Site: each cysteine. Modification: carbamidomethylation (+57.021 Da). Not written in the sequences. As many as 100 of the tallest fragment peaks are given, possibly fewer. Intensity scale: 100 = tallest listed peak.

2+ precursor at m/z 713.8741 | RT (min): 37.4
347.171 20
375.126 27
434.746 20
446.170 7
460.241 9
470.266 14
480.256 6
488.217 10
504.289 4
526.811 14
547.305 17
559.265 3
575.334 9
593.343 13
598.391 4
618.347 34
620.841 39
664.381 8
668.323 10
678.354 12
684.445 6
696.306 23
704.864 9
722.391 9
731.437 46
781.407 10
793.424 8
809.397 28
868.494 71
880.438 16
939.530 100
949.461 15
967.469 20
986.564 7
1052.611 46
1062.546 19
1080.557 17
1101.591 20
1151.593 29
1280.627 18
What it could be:
* ADGMIAHLASLAEK, secure
PTMs: none
Bonds covered: 12 of 13
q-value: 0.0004
From protein: Magnesium protoporphyrin IX methyltransferase, chloroplastic (CHLM, Q9SW18)
Order not shown by the fragments: G3-M4
Labelled peaks: 547.305 = y5; 618.347 = y6; 731.437 = y7; 868.494 = y8; 434.746 = y8^2; 939.530 = y9; 470.266 = y9^2; 1052.611 = y10; 526.811 = y10^2; 620.841 = y12^2; 678.354 = y13^2; 375.126 = b4; 488.217 = b5; 559.265 = b6; 696.306 = b7; 809.397 = b8; 880.438 = b9; 967.469 = b10; 1080.557 = b11; 1151.593 = b12; 1280.627 = b13; 949.461 = b10-H2O; 1062.546 = b11-H2O; 668.323 = a7; 781.407 = a8; 704.864 = precursor-H2O^2

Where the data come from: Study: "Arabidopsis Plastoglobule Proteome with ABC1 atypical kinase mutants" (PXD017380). Sample organism: Arabidopsis thaliana. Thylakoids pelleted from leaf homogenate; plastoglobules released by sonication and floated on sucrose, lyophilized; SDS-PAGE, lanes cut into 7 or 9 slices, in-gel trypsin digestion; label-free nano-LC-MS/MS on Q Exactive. The sample: strain: Col-0; time: 2.5 weeks growth; medium: soil, 16 hour photoperiod. Protein digestion was performed with trypsin. Note that the instrument was Q Exactive.